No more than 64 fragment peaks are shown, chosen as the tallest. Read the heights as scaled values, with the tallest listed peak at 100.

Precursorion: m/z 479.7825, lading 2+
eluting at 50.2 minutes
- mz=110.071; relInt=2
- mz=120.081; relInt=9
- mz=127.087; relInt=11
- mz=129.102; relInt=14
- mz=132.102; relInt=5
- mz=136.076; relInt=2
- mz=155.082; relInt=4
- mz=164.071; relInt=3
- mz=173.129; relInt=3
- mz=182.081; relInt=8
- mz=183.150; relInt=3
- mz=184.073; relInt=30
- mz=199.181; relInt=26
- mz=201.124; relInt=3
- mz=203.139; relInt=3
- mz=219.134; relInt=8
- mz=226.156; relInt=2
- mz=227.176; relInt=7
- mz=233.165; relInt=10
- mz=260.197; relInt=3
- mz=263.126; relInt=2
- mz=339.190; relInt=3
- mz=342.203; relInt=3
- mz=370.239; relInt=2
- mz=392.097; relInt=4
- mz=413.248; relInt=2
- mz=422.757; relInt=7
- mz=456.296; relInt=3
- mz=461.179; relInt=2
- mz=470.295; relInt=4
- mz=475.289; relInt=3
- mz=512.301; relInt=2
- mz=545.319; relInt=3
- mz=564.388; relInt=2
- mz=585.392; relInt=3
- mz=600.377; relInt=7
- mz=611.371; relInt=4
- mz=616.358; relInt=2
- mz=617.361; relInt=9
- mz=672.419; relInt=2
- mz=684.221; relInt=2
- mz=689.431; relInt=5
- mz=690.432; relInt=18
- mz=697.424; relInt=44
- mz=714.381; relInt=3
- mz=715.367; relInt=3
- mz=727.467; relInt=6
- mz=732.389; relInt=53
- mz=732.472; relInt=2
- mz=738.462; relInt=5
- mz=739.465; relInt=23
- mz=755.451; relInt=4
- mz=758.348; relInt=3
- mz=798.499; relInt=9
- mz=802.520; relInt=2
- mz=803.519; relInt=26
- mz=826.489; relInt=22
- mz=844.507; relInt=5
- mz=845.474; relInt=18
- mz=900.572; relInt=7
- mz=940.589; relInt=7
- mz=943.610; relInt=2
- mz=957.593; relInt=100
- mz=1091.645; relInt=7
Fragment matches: 132.102 [y1 +I]; 260.197 [y2 +K]; 475.289 [y4 +SQ]; 617.361 [y6 +AA]; 732.389 [y7 +D]; 845.474 [y8 +L]; 227.176 [b2 +IL]; 342.203 [b3 +D]; 714.381 [y7-H2O]; 715.367 [y7-NH3]; 199.181 [a2]
Plausible peptides:
#1 ILDAASQKI (0.99)
Calculated mass: 957.5495 Da
Precursor mass error: +1.0 ppm
Protein: Guanine nucleotide exchange factor DBS (MCF2L, O15068)
Position in protein: 366-374

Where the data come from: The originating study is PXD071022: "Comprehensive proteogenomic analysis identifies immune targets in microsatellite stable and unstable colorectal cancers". Organism(s): Homo sapiens. Recorded for this sample: material: primary tumor tissue (colon); clinical group: mucinous adenocarcinoma; extract: HLA class I peptides (W6/32 immunoprecipitation). Which protease was used? None; the peptides were measured undigested. The data come from Orbitrap Ascend.